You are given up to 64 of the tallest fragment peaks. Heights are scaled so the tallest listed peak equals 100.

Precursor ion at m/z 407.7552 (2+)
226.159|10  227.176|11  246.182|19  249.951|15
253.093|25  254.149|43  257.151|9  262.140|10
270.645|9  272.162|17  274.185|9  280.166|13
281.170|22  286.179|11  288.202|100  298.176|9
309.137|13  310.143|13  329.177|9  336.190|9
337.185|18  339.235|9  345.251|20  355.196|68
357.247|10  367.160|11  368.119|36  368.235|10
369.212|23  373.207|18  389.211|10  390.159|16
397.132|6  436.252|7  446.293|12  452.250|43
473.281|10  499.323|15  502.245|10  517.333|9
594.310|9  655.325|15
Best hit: PSLATVVK (confidence 95%)
Modified residues: none; Mass error: -0.2 ppm; Share of listed intensity explained: 32%; Backbone bonds with an ion: 4 of 7; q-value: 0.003
Peak labels:
246.182	y2
345.251	y3
446.293	y4
517.333	y5
298.176	b3
369.212	b4
499.323	y5-H2O
280.166	b3-H2O
452.250	b5-H2O
254.149	internal-SLA-H2O
272.162	internal-SLA
373.207	internal-SLAT

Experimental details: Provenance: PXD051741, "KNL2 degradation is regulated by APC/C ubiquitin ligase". Source organism: Arabidopsis thaliana. Conditions of this sample: extract: IgG bead affinity purification, in-gel tryptic digest. Peptides were produced with trypsin as the protease. Acquisition was done on maXis.